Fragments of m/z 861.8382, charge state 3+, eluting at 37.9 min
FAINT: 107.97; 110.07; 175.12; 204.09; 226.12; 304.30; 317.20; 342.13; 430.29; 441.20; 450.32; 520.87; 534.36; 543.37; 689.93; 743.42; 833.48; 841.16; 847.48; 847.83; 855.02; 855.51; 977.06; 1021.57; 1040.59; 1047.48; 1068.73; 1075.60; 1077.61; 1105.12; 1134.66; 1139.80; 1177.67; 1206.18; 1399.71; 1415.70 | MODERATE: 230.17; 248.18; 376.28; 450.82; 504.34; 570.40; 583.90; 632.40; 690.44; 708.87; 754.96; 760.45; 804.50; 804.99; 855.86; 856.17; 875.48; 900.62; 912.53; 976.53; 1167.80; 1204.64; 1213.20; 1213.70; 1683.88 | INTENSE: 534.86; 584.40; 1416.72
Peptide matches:
* (+229.16)-SIIK(+229.16)PAVPDEVTDQQQK(+229.16) (confidence 99%)
Modifications: a TMT 6/10/11-plex tag on the N-terminus, a TMT 6/10/11-plex tag on K4 and a TMT 6/10/11-plex tag on K17 | Theoretical neutral mass: 2582.4888 Da | Matched intensity: 76%
Assigned peaks:
584.40,b7++
1416.72,y10
534.86,b6++
690.44,b9++
856.17,precursor-NH3+++
976.53,y6
760.45,y4
230.17,intact tag
376.28,y1
450.82,b4++
912.53,b13++
754.96,b10++
1204.64,y8
504.34,y2
804.50,b11++
1167.80,b7
632.40,y3
875.48,y5
708.87,y10++
900.62,b4
1683.88,y13
317.20,b1
543.37,b3
743.42,y4-NH3
855.02,b12++
430.29,b2
1040.59,b15++
342.13,int(PDE)
1075.60,y7
1068.73,b6
1077.61,y15++
441.20,int(VPDE)
1399.71,y10-NH3
1139.80,a7

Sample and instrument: The sample is from Rattus norvegicus. The sample: material: adenohypophysis; multiplexed conditions: negative control and GnRH (gonadorelin) treated. The proteins had been digested by trypsin. MS instrument: Q Exactive HF | fragmentation: HCD.